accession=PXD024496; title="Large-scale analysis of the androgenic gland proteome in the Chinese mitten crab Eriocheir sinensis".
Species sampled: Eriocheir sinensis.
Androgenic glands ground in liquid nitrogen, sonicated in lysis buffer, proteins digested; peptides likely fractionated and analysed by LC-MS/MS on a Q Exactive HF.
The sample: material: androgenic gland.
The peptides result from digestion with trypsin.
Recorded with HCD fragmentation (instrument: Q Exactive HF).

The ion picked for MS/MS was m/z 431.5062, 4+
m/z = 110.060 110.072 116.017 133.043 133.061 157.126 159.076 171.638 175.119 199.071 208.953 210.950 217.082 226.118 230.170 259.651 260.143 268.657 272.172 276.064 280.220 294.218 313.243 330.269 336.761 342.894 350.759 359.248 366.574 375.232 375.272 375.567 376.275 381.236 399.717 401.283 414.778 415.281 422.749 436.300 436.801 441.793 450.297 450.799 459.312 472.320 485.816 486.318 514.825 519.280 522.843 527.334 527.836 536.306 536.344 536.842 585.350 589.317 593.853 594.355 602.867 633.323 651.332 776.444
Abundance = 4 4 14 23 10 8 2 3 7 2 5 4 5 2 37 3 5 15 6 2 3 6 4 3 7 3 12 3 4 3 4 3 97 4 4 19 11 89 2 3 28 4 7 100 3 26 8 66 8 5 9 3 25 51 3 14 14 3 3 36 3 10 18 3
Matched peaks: {"y1": 376.275, "y2": 536.306, "y2++": 268.657, "y3": 651.332, "b1++": 294.218, "b2++": 350.759, "b3++": 415.281, "b4++": 450.799, "b5++": 486.318, "b6++": 536.842, "b7++": 594.355, "y1-NH3": 359.248, "y2-NH3": 519.280, "y2-NH3++": 260.143, "y3-H2O": 633.323, "b4-H2O++": 441.793, "b6-H2O++": 527.836, "b7-H2O++": 585.350, "int TD-H2O": 199.071, "int TD": 217.082, "int DC(+57.02)": 276.064, "Imm-C(cam)": 133.043, "cleaved tag": 230.170}
ID: (+229.16)-K(+229.16)LEAATDC(+57.02)K(+229.16) 99%
Chemical formula: C66[13C]12H134N15[15N]3O22S
Calculated mass: 1721.9954 Da
Intensity explained: 71%
Bond coverage: 8 of 8
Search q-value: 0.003
Source protein: Arginine kinase (Q9NH48)
Location: 16-24
Residues whose order the peaks leave open: none